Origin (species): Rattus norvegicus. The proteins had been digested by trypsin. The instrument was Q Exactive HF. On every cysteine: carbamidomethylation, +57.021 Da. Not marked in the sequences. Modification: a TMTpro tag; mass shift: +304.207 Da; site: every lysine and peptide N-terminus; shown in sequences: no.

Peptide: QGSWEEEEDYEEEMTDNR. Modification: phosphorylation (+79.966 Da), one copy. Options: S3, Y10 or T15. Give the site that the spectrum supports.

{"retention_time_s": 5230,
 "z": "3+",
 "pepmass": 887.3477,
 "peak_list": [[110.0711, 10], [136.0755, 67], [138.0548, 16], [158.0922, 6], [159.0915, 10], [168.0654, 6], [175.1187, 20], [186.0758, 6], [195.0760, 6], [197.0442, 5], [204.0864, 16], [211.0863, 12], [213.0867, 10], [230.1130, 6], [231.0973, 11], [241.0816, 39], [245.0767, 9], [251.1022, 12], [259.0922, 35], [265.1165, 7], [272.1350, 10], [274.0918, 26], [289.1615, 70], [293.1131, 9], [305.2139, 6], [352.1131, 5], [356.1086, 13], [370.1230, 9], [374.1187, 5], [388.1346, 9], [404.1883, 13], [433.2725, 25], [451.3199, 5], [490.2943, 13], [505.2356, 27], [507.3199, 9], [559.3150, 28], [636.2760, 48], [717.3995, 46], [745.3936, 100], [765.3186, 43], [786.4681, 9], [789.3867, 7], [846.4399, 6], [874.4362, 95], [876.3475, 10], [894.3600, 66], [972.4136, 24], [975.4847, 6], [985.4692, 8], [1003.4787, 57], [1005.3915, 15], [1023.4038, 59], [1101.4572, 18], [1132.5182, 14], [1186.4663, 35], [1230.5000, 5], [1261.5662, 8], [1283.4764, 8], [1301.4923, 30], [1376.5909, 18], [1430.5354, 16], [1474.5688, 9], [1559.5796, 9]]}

The location is S3: QGS[Phospho]WEEEEDYEEEMTDNR. S3, not Y10, is consistent with b5 at 972.4136, y9 at 1186.4663 and y10 at 1301.4923. y5 at 636.2760, y7 at 894.3600 and y8 at 1023.4038 will fit S3 but will not fit T15.

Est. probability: 99%
Assignments: y1 (175.1187) | y2 (289.1615) | y3 (404.1883) | y4 (505.2356) | y5 (636.2760) | y6 (765.3186) | y7 (894.3600) | y8 (1023.4038) | y9 (1186.4663) | y10 (1301.4923) | y11 (1430.5354) | y12 (1559.5796) | b1 (433.2725) | b2 (490.2943) | b5 (972.4136) | b6 (1101.4572) | b7 (1230.5000) | b9 (1474.5688) | y1-NH3 (158.0922) | y2-NH3 (272.1350) | y7-H2O (876.3475) | y8-H2O (1005.3915) | y10-H2O (1283.4764) | b3-H3PO4 (559.3150) | b4-H3PO4 (745.3936) | b5-H3PO4 (874.4362) | b6-H3PO4 (1003.4787) | b7-H3PO4 (1132.5182) | b8-H3PO4 (1261.5662) | b9-H3PO4 (1376.5909) | internal EE-CO (231.0973) | internal EE-H2O (241.0816) | internal ED (245.0767) | internal EE (259.0922) | internal YE-CO (265.1165) | internal YE (293.1131) | internal EED-H2O (356.1086) | internal EEE-H2O (370.1230) | internal EED (374.1187) | internal EEE (388.1346) | immonium Y (136.0755) | immonium W (159.0915) | intact tag (305.2139)